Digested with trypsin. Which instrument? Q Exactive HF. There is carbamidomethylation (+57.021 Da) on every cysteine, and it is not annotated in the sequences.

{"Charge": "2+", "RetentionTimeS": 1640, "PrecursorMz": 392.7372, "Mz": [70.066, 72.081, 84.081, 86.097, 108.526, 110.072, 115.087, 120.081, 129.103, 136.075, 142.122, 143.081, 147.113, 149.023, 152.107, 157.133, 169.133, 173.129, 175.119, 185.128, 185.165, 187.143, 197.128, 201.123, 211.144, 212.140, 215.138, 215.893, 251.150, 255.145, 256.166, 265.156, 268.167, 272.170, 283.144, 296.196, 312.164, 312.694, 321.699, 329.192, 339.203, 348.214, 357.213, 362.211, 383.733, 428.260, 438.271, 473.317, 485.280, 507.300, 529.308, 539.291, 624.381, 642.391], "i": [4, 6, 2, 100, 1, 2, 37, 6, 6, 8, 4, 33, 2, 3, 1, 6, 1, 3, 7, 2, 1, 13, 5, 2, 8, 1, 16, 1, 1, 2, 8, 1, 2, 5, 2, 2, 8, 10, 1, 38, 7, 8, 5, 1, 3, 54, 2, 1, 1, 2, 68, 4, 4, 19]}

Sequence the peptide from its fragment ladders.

Neutral mass 783.460 Da (precursor m/z 392.7372, 2+).

y series, C-terminal end first, starting from the mass of water plus a proton (19.018):
y1 175.119: +156.101 = R
y2 272.170: +97.051 = P
y3 329.192: +57.022 = G
y4 428.260: +99.068 = V
y5 529.308: +101.048 = T
y6 642.391: +113.083 = L/I
MH+ minus the last y ion: 142.08 = tentatively A + A

The b series goes from the N-terminus, and its starting value is a proton (1.007):
b2 143.081: +142.074 = tentatively A + A
b3 256.166: +113.085 = L/I
b4 357.213: +101.047 = T

Reading, N- to C-terminus: <142.074>LTVGPR (unresolved stretches are given as masses). L is written for L/I.

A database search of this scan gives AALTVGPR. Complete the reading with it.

142.074: AA, 142.074 by calculation
Peptide mass: 783.460 Da (calculated).

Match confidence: 0.99
What each peak is:
70.066,immonium P
72.081,immonium V
86.097,immonium L/I
115.087,a2
143.081,b2
157.133,internal AL-28
173.129,internal TV-28
175.119,y1
185.128,internal AL
187.143,internal LT-28
197.128,internal LT-18
201.123,internal TV
215.138,internal LT
255.145,y2-17
256.166,b3
265.156,y5^2
272.170,y2
312.164,y3-17
312.694,y6-18^2
321.699,y6^2
329.192,y3
339.203,b4-18
348.214,y7-18^2
357.213,b4
383.733,prec-18^2
428.260,y4
438.271,b5-18
529.308,y5
624.381,y6-18
642.391,y6